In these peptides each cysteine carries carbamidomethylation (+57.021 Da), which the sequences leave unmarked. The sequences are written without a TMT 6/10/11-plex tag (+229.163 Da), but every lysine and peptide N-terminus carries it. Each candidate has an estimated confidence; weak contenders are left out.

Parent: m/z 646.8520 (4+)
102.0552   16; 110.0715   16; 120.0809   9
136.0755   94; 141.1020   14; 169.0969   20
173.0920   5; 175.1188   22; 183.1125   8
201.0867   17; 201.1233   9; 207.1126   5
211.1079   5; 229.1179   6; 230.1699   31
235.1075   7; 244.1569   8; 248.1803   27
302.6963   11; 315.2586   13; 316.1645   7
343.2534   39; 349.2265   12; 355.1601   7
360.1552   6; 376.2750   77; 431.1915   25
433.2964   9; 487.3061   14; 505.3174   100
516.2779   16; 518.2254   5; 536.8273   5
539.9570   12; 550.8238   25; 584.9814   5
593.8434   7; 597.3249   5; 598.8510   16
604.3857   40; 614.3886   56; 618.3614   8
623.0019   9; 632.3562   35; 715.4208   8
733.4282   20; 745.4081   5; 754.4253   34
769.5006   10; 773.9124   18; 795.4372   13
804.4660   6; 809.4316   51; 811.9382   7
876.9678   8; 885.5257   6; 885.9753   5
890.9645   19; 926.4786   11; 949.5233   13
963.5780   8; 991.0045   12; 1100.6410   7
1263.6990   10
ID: LVVLDGHHYPEGAYAEVEK
Reliability: 99%
Modified residues: only the fixed ones
Calculated mass: 2583.3739 Da
Precursor mass error: +1.9 ppm
Source protein: C-terminal binding protein (DQK91_15295, A0A6P1ZD28)
Taxon: Oceanidesulfovibrio marinus
Peaks accounted for:
102.0552   16 = imm. E; 110.0715   16 = imm. H; 120.0809   9 = unassigned
136.0755   94 = imm. Y; 141.1020   14 = unassigned; 169.0969   20 = unassigned
173.0920   5 = internal AE-CO; 175.1188   22 = unassigned; 183.1125   8 = unassigned
201.0867   17 = internal AE; 201.1233   9 = internal LD-CO; 207.1126   5 = internal AY-CO
211.1079   5 = unassigned; 229.1179   6 = internal LD; 230.1699   31 = intact tag
235.1075   7 = internal AY; 244.1569   8 = y2-H2O²⁺; 248.1803   27 = unassigned
302.6963   11 = y3²⁺; 315.2586   13 = a1; 316.1645   7 = unassigned
343.2534   39 = b1; 349.2265   12 = unassigned; 355.1601   7 = internal PEGA
360.1552   6 = unassigned; 376.2750   77 = y1; 431.1915   25 = unassigned
433.2964   9 = unassigned; 487.3061   14 = y2-H2O; 505.3174   100 = y2
516.2779   16 = b12³⁺; 518.2254   5 = internal PEGAY; 536.8273   5 = unassigned
539.9570   12 = b13³⁺; 550.8238   25 = b8²⁺; 584.9814   5 = unassigned
593.8434   7 = unassigned; 597.3249   5 = unassigned; 598.8510   16 = unassigned
604.3857   40 = y3; 614.3886   56 = unassigned; 618.3614   8 = unassigned
623.0019   9 = unassigned; 632.3562   35 = b9²⁺; 715.4208   8 = y4-H2O
733.4282   20 = y4; 745.4081   5 = b11²⁺; 754.4253   34 = unassigned
769.5006   10 = b5; 773.9124   18 = b12²⁺; 795.4372   13 = unassigned
804.4660   6 = y5; 809.4316   51 = b13²⁺; 811.9382   7 = unassigned
876.9678   8 = unassigned; 885.5257   6 = unassigned; 885.9753   5 = unassigned
890.9645   19 = b14²⁺; 926.4786   11 = b15²⁺; 949.5233   13 = y6-H2O
963.5780   8 = b7; 991.0045   12 = b16²⁺; 1100.6410   7 = b8
1263.6990   10 = b9

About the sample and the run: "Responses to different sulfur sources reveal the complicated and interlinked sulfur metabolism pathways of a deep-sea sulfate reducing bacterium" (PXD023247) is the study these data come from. The sample derives from Oceanidesulfovibrio marinus. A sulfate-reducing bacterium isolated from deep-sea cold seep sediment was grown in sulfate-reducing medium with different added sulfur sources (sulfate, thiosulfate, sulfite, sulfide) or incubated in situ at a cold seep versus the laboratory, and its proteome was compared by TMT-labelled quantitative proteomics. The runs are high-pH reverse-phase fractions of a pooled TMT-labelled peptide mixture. Conditions of this sample: run type: fraction series; strain: CS1; material: cells. Digested with trypsin. Measured on Q Exactive Plus (HCD).